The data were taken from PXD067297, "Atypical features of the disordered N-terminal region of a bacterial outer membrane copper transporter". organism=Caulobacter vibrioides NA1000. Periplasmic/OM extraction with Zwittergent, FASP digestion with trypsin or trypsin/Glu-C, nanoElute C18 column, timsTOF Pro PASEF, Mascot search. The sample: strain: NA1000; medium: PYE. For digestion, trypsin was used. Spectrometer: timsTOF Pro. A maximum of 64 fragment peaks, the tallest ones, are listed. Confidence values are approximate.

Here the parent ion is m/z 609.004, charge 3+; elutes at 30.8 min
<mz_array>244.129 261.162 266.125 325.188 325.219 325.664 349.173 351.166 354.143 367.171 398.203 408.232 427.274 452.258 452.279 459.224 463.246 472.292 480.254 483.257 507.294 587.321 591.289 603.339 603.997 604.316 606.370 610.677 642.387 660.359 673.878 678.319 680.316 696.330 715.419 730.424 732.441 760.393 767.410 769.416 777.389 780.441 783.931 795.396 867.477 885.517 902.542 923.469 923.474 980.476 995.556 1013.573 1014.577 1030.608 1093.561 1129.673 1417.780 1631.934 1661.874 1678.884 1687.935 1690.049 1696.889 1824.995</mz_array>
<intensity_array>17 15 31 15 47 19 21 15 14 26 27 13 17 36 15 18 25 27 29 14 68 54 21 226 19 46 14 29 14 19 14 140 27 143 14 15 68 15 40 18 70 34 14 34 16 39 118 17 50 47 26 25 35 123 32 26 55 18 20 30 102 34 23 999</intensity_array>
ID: HGATIESVQGLKPVFNK [very high, 99%]
Monoisotopic mass: 1823.9894 Da
Explained intensity: 72%
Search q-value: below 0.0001
Source protein: Acetyl-CoA acetyltransferase (CCNA_00544, A0A0H3C5Q0)
Position in protein: 220-236
Protein's organism: Caulobacter vibrioides
Assigned peaks:
- 507.294: y4
- 732.441: y6
- 902.542: y8
- 1030.608: y9
- 1129.673: y10
- 780.441: y14(2+)
- 1687.935: y16
- 266.125: b3
- 367.171: b4
- 480.254: b5
- 696.330: b7
- 795.396: b8
- 398.203: b8(2+)
- 923.469: b9
- 980.476: b10
- 1093.561: b11
- 1417.780: b14
- 1678.884: b16
- 244.129: y2-NH3
- 587.321: y5-NH3
- 715.419: y6-NH3
- 885.517: y8-NH3
- 1013.573: y9-NH3
- 591.289: b6-H2O
- 678.319: b7-H2O
- 777.389: b8-H2O
- 1661.874: b16-NH3
- 452.258: a5
- 1824.995: prec
- 472.292: internal-KPVF